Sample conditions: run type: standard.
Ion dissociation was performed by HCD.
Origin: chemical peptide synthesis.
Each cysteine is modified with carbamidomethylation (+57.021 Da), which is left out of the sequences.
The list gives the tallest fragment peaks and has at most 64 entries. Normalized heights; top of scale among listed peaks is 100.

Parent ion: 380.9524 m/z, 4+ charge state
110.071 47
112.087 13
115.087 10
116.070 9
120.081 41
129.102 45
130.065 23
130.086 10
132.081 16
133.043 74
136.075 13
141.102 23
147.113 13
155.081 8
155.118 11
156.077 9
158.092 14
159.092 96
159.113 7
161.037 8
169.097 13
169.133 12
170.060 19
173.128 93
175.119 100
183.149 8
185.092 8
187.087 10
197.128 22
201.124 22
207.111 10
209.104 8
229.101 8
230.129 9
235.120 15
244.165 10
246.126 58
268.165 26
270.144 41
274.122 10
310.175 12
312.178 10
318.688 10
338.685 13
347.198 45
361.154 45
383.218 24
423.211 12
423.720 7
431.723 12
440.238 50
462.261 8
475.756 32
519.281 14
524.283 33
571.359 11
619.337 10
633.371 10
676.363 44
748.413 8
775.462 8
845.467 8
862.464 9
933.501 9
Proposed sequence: SLCLPAWGPRAHR
Match probability: 99%
Mods: only the fixed ones
Formula: C67H105N23O16S
Mass error: -1.7 ppm
Matched intensity: 64%
Assigned peaks:
ion	m/z
y1	175.12
y2	312.18
y3	383.22
y5++	318.69
y6++	347.20
y7++	440.24
y8++	475.76
y9++	524.28
b2	201.12
b3	361.15
y1-NH3	158.09
y5-NH3	619.34
y5-NH3++	310.18
y6-NH3	676.36
y6-NH3++	338.69
y7-NH3++	431.72
a2	173.13
int. PA-CO	141.10
int. GP	155.08
int. PA	169.10
int. AH	209.10
int. LC-CO	246.13
int. LC	274.12
immonium H	110.07
immonium R-NH3	112.09
immonium C(cam)	133.04
immonium W	159.09